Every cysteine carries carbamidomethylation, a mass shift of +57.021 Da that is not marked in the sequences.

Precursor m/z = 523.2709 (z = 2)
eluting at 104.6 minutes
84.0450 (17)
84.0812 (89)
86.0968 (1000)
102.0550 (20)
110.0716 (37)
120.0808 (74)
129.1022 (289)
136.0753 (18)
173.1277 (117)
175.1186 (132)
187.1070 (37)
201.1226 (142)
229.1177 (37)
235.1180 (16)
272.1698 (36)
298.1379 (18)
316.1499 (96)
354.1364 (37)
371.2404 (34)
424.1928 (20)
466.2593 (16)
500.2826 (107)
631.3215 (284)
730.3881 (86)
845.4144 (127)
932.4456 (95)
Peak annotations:
- 175.12: y1
- 272.17: y2
- 371.24: y3
- 500.28: y4
- 631.32: y5
- 730.39: y6
- 845.41: y7
- 932.45: y8
- 201.12: b2
- 316.15: b3
- 298.14: b3-H2O
- 173.13: a2
- 229.12: EV internal
- 84.05: E-H2O immonium
- 86.10: L/I immonium
- 102.06: E immonium
Assignment: LSN(+0.98)VMEVPR - firm
Mods: deamidation on N3 | Formula: C44H76N12O15S | Calculated mass: 1044.5274 Da | Mass error: -0.1 ppm | Bonds covered: 8 of 8 | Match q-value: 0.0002 | Protein: Large ribosomal subunit protein uL5 (rplE, Q88QM3) | Residues: 22-30 | Protein's organism: Pseudomonas putida | Precursor neutral mass: 1044.527 Da | Residues whose order the peaks leave open: none

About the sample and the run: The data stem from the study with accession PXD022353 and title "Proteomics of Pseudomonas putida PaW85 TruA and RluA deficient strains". The sample was prepared from Pseudomonas putida KT2440. Conditions of this sample: strain: PaW85 (KT2440 isogenic); material: whole cells; genotype: rluA deletion; medium: M9 glucose + casamino acids; time: mid-log phase. Protein cleavage by trypsin. Spectrometer: LTQ Orbitrap XL.